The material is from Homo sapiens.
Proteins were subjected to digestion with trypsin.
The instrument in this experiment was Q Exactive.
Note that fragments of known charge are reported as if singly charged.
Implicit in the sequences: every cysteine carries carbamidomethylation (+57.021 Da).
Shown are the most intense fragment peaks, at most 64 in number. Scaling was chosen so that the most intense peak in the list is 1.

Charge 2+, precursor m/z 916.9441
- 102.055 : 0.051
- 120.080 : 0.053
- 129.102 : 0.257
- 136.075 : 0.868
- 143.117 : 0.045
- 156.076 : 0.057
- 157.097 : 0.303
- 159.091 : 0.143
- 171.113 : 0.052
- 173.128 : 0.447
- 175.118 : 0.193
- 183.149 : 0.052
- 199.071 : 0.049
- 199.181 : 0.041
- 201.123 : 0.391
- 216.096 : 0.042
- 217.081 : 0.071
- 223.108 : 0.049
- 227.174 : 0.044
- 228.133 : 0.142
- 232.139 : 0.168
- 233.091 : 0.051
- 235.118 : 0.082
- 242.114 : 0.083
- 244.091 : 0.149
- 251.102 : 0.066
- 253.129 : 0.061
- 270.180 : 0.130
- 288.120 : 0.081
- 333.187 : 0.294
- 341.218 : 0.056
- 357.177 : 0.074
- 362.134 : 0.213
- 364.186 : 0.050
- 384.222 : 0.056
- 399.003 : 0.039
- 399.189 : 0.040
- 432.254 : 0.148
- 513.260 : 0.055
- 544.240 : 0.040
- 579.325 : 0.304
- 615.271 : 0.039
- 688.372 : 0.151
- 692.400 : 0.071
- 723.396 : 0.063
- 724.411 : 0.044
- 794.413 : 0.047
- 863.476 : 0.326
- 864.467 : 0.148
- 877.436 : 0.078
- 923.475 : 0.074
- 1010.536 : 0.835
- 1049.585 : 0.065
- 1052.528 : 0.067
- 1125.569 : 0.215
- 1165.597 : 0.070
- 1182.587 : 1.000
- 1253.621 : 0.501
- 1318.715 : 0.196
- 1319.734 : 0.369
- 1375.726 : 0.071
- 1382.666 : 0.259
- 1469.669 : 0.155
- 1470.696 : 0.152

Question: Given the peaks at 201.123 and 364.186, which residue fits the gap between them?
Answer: The separation is 163.063, consistent with tyrosine (Y) at residue mass 163.063.

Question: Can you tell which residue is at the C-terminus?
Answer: R (arginine).

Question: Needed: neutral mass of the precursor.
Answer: 1831.874 Da, i.e. (m/z − 1.00728) × 2.

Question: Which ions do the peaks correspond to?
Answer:
  175.118 y1 +R
  232.139 y2 +G
  333.187 y3 +T
  432.254 y4 +V
  579.325 y5 +F
  692.400 y6 +I
  863.476 y8 +GN
  1010.536 y9 +F
  1125.569 y10 +D
  1182.587 y11 +G
  1253.621 y12 +A
  1382.666 y13 +E
  201.123 b2 +SI
  364.186 b3 +Y
  173.128 a2
  199.071 internal SE-H2O
  217.081 internal SE
  223.108 internal YS-CO
  228.133 internal NI
  233.091 internal YS-H2O
  244.091 internal AGD
  251.102 internal YS
  288.120 internal SEA
  102.055 immonium E
  120.080 immonium F
  136.075 immonium Y

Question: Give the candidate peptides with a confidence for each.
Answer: SIYSEAGDFGNIFVTGR, confident

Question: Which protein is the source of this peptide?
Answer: Synaptotagmin-like protein 4 (SYTL4, Q96C24), residues 343 to 359.

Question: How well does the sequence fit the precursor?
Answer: The theoretical m/z is 916.9443, which gives an error of -0.2 ppm.

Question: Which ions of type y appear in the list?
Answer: y1, y2, y3, y4, y5, y6, y8, y9, y10, y11, y12 and y13.

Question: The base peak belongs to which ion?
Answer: Peak at m/z 1182.587, assigned y11: the last 11 residues (GDFGNIFVTGR), charge 1+.